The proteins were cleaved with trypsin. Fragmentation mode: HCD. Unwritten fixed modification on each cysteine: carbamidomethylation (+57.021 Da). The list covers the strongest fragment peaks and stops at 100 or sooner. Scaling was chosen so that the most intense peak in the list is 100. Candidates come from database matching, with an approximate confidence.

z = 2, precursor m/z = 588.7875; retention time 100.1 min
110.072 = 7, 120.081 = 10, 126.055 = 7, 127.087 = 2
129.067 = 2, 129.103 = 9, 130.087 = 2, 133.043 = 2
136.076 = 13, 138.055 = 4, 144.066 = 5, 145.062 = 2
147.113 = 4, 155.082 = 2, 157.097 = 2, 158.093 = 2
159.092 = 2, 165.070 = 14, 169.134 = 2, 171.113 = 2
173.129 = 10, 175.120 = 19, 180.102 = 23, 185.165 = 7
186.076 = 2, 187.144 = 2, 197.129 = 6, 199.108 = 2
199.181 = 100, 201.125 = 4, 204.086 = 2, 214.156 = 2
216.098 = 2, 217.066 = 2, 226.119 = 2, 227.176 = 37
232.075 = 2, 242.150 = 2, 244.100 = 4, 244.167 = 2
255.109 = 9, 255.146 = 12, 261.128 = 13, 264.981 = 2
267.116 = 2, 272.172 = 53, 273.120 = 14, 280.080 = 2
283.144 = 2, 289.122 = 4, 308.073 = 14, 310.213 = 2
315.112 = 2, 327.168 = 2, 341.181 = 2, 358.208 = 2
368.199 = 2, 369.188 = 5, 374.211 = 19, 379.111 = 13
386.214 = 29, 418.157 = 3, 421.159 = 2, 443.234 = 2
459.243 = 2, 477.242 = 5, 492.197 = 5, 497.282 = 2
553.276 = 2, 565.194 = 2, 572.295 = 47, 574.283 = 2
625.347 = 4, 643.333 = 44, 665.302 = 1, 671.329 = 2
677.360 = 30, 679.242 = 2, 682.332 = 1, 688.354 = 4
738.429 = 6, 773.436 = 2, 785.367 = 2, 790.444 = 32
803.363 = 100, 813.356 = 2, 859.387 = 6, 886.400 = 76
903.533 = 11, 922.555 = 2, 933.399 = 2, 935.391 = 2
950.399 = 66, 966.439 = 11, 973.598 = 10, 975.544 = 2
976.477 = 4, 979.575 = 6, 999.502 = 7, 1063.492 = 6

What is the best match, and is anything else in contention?
IIM[Oxidation]CAWNPR (secure)

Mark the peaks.
- 133.04: immonium C(cam)
- 158.09: y1-NH3+
- 159.09: immonium W
- 175.12: y1+
- 199.18: a2+
- 227.18: b2+
- 232.08: internal-CA
- 255.15: y2-NH3+
- 261.13: internal-IM[Oxidation]
- 272.17: y2+
- 280.08: internal-M[Oxidation]C-CO
- 308.07: internal-M[Oxidation]C
- 310.21: b3-CH4SO+
- 369.19: y3-NH3+
- 374.21: b3+
- 379.11: internal-M[Oxidation]CA
- 386.21: y3+
- 418.16: internal-CAW
- 421.16: internal-IM[Oxidation]C
- 492.20: internal-IM[Oxidation]CA
- 565.19: internal-M[Oxidation]CAW
- 572.30: y4+
- 643.33: y5+
- 803.36: y6+
- 886.40: y7-CH4SO+
- 950.40: y7+
- 1063.49: y8+

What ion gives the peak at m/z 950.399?
That peak, m/z 950.399, is y7+: the last 7 residues (MCAWNPR), charge 1+.

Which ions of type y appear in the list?
y1, y2, y3, y4, y5, y6, y7 and y8.

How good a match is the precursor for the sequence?
The error is +2.1 ppm, given a calculated m/z of 588.7863.